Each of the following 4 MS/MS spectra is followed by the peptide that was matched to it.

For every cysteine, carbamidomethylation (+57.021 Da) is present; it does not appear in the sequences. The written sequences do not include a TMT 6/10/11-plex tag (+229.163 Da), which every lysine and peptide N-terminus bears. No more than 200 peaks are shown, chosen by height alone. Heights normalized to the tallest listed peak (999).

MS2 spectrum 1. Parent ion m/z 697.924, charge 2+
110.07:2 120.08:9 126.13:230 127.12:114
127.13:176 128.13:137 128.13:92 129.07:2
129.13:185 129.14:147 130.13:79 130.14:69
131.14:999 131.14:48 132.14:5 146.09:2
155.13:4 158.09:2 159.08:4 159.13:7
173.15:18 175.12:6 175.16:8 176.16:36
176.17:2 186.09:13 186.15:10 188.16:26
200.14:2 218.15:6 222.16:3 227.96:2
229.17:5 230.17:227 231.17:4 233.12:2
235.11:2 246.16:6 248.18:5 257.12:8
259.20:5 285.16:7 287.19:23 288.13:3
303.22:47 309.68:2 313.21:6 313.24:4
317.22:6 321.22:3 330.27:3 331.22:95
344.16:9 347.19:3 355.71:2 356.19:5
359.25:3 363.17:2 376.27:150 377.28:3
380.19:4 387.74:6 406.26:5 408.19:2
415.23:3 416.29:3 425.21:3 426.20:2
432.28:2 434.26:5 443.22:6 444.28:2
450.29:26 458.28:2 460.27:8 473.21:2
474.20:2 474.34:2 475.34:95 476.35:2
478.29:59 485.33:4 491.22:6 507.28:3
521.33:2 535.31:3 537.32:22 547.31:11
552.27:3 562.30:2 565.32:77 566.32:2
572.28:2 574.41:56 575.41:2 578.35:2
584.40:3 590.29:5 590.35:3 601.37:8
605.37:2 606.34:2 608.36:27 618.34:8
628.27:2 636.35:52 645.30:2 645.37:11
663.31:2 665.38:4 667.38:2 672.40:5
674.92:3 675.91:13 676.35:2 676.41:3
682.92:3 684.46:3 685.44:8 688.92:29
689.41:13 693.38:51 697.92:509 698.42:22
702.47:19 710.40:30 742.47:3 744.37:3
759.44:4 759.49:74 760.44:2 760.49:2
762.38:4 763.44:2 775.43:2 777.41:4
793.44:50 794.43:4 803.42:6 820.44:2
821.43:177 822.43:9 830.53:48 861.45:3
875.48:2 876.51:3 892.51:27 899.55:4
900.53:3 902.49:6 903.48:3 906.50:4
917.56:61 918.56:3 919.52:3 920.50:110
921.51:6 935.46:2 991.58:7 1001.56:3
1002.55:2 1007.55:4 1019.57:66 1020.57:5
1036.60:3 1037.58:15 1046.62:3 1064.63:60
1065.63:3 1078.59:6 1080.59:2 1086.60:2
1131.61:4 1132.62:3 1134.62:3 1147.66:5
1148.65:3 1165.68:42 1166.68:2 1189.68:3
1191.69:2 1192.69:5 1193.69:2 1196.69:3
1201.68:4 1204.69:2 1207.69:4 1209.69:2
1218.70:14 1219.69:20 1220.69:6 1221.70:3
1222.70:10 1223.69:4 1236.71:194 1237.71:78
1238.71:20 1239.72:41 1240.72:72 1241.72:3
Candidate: TFSAGQVVK
Assignment confidence: 0.99
Bond coverage: 8 of 8
From protein: Serine protease ndl (ndl, P98159)
Protein positions: 1963-1971
Measured neutral mass: 1393.833 Da
Order not fixed by the main ion series: none
Interpreted peaks: F immonium = 120.08 | tag reporter = 126.13 | tag reporter = 127.12 | tag reporter = 127.13 | tag reporter = 128.13 | tag reporter = 128.13 | internal AG = 129.07 | tag reporter = 129.13 | tag reporter = 129.14 | tag reporter = 130.13 | tag reporter = 130.14 | tag reporter = 131.14 | tag reporter = 131.14 | tag reporter iso1 = 132.14 | internal GQ-CO = 158.09 | internal SA = 159.08 | internal GQ = 186.09 | tag ion = 230.17 | tag ion iso1 = 231.17 | internal FS = 235.11 | internal AGQ = 257.12 | internal GQV = 285.16 | a1+ = 303.22 | b1+ = 331.22 | internal SAGQ = 344.16 | internal AGQV = 356.19 | y1-NH3+ = 359.25 | internal FSAG = 363.17 | y1+ = 376.27 | y1+ iso1 = 377.28 | a2+ = 450.29 | b2-H2O+ = 460.27 | y2+ = 475.34 | y2+ iso1 = 476.35 | b2+ = 478.29 | a3+ = 537.32 | b3-H2O+ = 547.31 | b3+ = 565.32 | b3+ iso1 = 566.32 | y3+ = 574.41 | y3+ iso1 = 575.41 | a4+ = 608.36 | b4-H2O+ = 618.34 | b4+ = 636.35 | a5+ = 665.38 | y4-H2O+ = 684.46 | y4-NH3+ = 685.44 | precursor-H2O++ = 688.92 | precursor-NH3++ = 689.41 | b5+ = 693.38 | precursor++ = 697.92 | precursor++ iso1 = 698.42 | y4+ = 702.47 | y5-NH3+ = 742.47 | y5+ = 759.49 | y5+ iso1 = 760.49 | a6+ = 793.44 | b6-H2O+ = 803.42 | b6+ = 821.43 | b6+ iso1 = 822.43 | y6+ = 830.53 | a7+ = 892.51 | y7-H2O+ = 899.55 | y7-NH3+ = 900.53 | b7-H2O+ = 902.49 | b7-NH3+ = 903.48 | y7+ = 917.56 | y7+ iso1 = 918.56 | b7+ = 920.50 | b7+ iso1 = 921.51 | a8+ = 991.58 | b8-H2O+ = 1001.56 | b8-NH3+ = 1002.55 | b8+ = 1019.57 | b8+ iso1 = 1020.57 | y8-H2O+ = 1046.62 | y8+ = 1064.63 | y8+ iso1 = 1065.63

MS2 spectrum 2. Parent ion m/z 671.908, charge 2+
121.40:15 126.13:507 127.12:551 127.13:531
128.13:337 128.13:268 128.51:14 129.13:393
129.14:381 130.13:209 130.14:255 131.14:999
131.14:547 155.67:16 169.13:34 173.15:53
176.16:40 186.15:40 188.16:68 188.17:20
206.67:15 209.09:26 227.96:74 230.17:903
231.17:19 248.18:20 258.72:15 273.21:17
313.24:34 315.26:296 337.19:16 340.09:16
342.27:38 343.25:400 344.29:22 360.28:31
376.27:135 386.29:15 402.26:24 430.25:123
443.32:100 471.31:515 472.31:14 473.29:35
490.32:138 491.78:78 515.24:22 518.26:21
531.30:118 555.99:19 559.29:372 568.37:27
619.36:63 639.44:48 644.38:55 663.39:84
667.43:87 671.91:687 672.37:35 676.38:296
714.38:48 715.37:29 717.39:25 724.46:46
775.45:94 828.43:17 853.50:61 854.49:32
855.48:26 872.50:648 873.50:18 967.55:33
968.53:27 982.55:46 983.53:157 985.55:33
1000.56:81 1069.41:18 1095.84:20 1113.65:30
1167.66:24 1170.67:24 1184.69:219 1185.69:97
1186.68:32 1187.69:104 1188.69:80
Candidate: IQPVGENK
Assignment confidence: 0.99
Bond coverage: 7 of 7
Measured neutral mass: 1341.801 Da
Order not fixed by the main ion series: none
Interpreted peaks: tag reporter = 126.13 | tag reporter = 127.12 | tag reporter = 127.13 | tag reporter = 128.13 | tag reporter = 128.13 | tag reporter = 129.13 | tag reporter = 129.14 | tag reporter = 130.13 | tag reporter = 130.14 | tag reporter = 131.14 | tag reporter = 131.14 | tag ion = 230.17 | tag ion iso1 = 231.17 | a1+ = 315.26 | b1+ = 343.25 | y1+ = 376.27 | a2+ = 443.32 | b2+ = 471.31 | y2-H2O+ = 472.31 | y2-NH3+ = 473.29 | y2+ = 490.32 | y7-H2O++ = 491.78 | b3+ = 568.37 | y3+ = 619.36 | a4+ = 639.44 | precursor-NH3++ = 663.39 | b4+ = 667.43 | precursor++ = 671.91 | y4+ = 676.38 | b5+ = 724.46 | y5+ = 775.45 | b6+ = 853.50 | b6+ iso1 = 854.49 | y6-NH3+ = 855.48 | y6+ = 872.50 | y6+ iso1 = 873.50 | b7+ = 967.55 | y7-H2O+ = 982.55 | y7-NH3+ = 983.53 | y7+ = 1000.56

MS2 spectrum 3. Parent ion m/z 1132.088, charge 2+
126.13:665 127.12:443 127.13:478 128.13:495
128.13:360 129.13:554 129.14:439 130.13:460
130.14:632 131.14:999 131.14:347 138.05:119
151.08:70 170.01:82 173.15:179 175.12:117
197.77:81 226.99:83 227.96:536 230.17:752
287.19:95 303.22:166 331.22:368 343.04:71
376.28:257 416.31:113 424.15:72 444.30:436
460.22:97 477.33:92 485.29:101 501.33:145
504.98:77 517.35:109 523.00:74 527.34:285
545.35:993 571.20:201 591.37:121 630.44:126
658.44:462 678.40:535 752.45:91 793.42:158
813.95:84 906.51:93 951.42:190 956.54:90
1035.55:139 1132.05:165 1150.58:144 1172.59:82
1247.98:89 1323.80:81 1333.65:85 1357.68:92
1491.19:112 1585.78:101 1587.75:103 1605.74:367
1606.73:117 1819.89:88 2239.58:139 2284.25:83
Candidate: TITLPENDDELDSNTK
Assignment confidence: 0.99
Bond coverage: 12 of 15
From protein: DNA-directed RNA polymerase II subunit RPB2 (Polr2B, P08266)
Protein positions: 872-887
Measured neutral mass: 2262.161 Da
Order not fixed by the main ion series: P5-D8
Interpreted peaks: tag reporter = 126.13 | tag reporter = 127.12 | tag reporter = 127.13 | tag reporter = 128.13 | tag reporter = 128.13 | tag reporter = 129.13 | tag reporter = 129.14 | tag reporter = 130.13 | tag reporter = 130.14 | tag reporter = 131.14 | tag reporter = 131.14 | tag ion = 230.17 | a1+ = 303.22 | b1+ = 331.22 | y1+ = 376.28 | a2+ = 416.31 | b2+ = 444.30 | y2+ = 477.33 | a3+ = 517.35 | b3-H2O+ = 527.34 | b3+ = 545.35 | internal PENDD = 571.20 | y3+ = 591.37 | a4+ = 630.44 | b4+ = 658.44 | y4+ = 678.40 | y5+ = 793.42 | y6+ = 906.51 | y7+ = 1035.55 | y8+ = 1150.58 | b10+ = 1357.68 | b12+ = 1585.78 | y12+ = 1605.74 | y14+ = 1819.89

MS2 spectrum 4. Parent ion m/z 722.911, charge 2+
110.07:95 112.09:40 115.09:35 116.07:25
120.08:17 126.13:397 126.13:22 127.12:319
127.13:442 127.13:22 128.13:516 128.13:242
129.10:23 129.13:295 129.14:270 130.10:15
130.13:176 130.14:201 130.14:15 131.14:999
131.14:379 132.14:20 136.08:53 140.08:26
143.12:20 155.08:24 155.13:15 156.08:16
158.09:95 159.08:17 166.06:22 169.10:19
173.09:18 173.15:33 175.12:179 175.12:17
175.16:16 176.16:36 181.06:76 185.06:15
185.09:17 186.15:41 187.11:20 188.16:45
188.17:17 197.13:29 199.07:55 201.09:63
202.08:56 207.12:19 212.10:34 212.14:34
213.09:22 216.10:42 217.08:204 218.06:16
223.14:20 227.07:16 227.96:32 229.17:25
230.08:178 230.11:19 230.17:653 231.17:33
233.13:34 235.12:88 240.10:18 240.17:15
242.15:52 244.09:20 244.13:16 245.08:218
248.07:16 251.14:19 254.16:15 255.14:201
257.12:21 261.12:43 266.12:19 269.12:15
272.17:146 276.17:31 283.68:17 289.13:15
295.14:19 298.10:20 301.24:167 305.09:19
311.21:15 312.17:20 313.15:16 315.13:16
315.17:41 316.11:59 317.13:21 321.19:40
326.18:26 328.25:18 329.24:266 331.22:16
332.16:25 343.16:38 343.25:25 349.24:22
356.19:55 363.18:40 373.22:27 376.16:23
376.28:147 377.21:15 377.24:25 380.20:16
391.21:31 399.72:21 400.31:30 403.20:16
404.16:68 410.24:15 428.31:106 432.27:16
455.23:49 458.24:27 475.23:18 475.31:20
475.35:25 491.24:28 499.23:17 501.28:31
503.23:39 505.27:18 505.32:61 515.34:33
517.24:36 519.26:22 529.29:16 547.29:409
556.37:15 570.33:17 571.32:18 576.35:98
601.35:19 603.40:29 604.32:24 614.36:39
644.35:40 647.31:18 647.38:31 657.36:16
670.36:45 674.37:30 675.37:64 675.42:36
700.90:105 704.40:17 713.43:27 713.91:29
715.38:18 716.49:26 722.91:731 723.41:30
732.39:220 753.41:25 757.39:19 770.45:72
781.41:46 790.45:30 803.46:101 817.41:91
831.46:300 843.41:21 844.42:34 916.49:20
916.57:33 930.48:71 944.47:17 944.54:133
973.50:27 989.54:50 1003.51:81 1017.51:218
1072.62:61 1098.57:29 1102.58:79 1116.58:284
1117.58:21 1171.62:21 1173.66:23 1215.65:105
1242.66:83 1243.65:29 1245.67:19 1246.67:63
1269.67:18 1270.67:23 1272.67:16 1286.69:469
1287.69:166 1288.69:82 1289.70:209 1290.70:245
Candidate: VVSCGVLQTPR
Assignment confidence: 0.99
Bond coverage: 10 of 10
From protein: Protein mesh (mesh, Q0KHY3)
Protein positions: 1118-1128
Measured neutral mass: 1443.807 Da
Order not fixed by the main ion series: none
Interpreted peaks: R-NH3 immonium = 112.09 | tag reporter = 126.13 | tag reporter = 126.13 | tag reporter = 127.12 | tag reporter = 127.13 | tag reporter = 127.13 | tag reporter = 128.13 | tag reporter = 128.13 | tag reporter = 129.13 | tag reporter = 129.14 | tag reporter = 130.13 | tag reporter = 130.14 | tag reporter = 130.14 | tag reporter = 131.14 | tag reporter = 131.14 | tag reporter iso1 = 132.14 | y1-NH3+ = 158.09 | y1+ = 175.12 | tag ion = 230.17 | tag ion iso1 = 231.17 | y2-H2O+ = 254.16 | y2-NH3+ = 255.14 | y2+ = 272.17 | a1+ = 301.24 | internal SCG = 305.09 | internal CGV = 317.13 | b1+ = 329.24 | y3-NH3+ = 356.19 | y3+ = 373.22 | a2+ = 400.31 | internal VSCG = 404.16 | b2+ = 428.31 | y4+ = 501.28 | b3+ = 515.34 | y5+ = 614.36 | a4+ = 647.38 | b4-H2O+ = 657.36 | b4+ = 675.37 | a5+ = 704.40 | y6+ = 713.43 | precursor-H2O++ = 713.91 | precursor++ = 722.91 | precursor++ iso1 = 723.41 | b5+ = 732.39 | y7+ = 770.45 | a6+ = 803.46 | b6+ = 831.46 | y8+ = 930.48 | b7+ = 944.54 | y9+ = 1017.51 | y10-H2O+ = 1098.57 | y10+ = 1116.58 | y10+ iso1 = 1117.58 | b9+ = 1173.66

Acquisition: The sample was taken from Drosophila melanogaster. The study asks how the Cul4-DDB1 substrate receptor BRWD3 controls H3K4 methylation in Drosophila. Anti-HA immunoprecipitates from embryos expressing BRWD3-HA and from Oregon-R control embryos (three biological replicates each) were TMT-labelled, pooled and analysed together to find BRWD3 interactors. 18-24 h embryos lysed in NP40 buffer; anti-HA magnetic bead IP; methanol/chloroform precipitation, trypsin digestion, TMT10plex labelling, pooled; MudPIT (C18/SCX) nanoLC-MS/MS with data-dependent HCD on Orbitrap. Sample conditions: material: embryos; time: 18-24 h after egg laying; extract: anti-HA immunoprecipitation; mixed conditions: BRWD3-HA IP and Oregon-R control IP, 3 replicates each. Enzymatic digestion was performed using trypsin. Instrument used: Orbitrap Fusion. Fragmentation used: HCD.